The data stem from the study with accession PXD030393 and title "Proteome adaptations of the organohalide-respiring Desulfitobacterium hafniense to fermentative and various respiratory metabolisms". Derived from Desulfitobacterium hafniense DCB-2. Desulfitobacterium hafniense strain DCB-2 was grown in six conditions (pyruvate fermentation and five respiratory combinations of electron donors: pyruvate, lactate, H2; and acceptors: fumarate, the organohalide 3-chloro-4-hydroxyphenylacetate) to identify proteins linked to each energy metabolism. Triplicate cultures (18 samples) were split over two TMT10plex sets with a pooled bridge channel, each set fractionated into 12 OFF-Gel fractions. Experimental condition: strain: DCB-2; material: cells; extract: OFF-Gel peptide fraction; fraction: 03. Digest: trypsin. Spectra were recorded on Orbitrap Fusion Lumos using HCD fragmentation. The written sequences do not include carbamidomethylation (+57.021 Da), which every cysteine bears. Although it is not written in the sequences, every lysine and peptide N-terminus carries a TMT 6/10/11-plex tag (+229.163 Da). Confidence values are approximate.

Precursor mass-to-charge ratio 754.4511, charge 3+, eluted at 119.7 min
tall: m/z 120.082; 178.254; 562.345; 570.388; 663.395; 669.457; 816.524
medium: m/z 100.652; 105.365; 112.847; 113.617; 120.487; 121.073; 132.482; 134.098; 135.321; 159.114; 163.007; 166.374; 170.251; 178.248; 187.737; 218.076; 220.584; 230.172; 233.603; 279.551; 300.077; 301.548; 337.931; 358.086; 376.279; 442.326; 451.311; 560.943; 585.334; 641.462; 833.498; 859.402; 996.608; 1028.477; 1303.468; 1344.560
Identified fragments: 376.279 y1; 562.345 y3; 663.395 y4; 833.498 y6; 442.326 b2; 570.388 b3; 669.457 b4; 816.524 b5; 996.608 b7-H2O; 641.462 a4; 120.082 imm F; 230.172 whole tag
Sequence: LVQVFPTISVDGLTGEK
ID confidence: high, 99%
Next best: -
Chemical formula: C98[13C]8H175N21[15N]2O30 | Precursor mass error: +10.2 ppm | Cleavages seen: 8 of 16 | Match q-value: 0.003 | From protein: Extracellular ligand-binding receptor (Dhaf_4926, B8G0I4) | Location: 353-369 | Species: Desulfitobacterium hafniense | Residues whose order the peaks leave open: L1-V2, P6-D11, G12-L13, G15-E16